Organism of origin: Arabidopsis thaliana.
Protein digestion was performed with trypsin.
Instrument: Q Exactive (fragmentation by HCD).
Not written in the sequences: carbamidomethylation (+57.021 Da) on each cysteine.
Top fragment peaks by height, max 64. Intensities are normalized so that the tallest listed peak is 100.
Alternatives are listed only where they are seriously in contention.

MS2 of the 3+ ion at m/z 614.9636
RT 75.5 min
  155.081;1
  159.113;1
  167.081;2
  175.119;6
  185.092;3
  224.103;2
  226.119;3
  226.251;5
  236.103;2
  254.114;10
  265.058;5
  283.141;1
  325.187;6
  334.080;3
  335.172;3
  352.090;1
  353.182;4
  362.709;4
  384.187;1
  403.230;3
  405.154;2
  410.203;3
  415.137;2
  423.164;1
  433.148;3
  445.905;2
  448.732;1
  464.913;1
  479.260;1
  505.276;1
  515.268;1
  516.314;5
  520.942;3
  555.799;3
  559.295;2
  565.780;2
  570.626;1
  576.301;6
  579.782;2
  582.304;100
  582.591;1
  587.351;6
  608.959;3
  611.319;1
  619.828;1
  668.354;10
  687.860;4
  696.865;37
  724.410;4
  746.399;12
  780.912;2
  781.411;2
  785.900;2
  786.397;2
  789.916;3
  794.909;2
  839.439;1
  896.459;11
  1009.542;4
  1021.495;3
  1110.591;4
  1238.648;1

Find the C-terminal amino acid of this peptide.
Arginine, R.

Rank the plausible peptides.
S[Phospho]PSVGPQTLGDHAILDR
Conf.: confident

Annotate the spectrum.
582.304 [precursor-H3PO4+++], 696.865 [y13++], 746.399 [y14++], 896.459 [y8], 254.114 [b3-H3PO4], 668.354 [y12++], 175.119 [y1], 587.351 [y5], 265.058 [b2], 516.314 [y4], 1110.591 [y10], 353.182 [b4-H3PO4], 1009.542 [y9], 687.860 [y13-H2O++], 362.709 [y6++], 724.410 [y6], 608.959 [precursor-H2O+++], 433.148 [b4-H2O], 185.092 [int(PS)], 403.230 [y3], 334.080 [b3-H2O], 226.119 [int(PQ)], 555.799 [y10++], 1021.495 [b11-H3PO4], 789.916 [y15++], 410.203 [b5-H3PO4], 781.411 [y15-H2O++ M+1], 579.782 [b12-H3PO4++], 559.295 [y16+++], 780.912 [y15-H2O++], 167.081 [b2-H3PO4], 786.397 [b16-H3PO4++ M+1], 785.900 [b16-H3PO4++], 448.732 [y8++], 352.090 [b3], 505.276 [y9++], 839.439 [y7], 619.828 [y11++], 1238.648 [y11], 155.081 [int(GP)], 283.141 [int(GPQ)], 611.319 [y11-NH3++], 384.187 [int(GPQT)]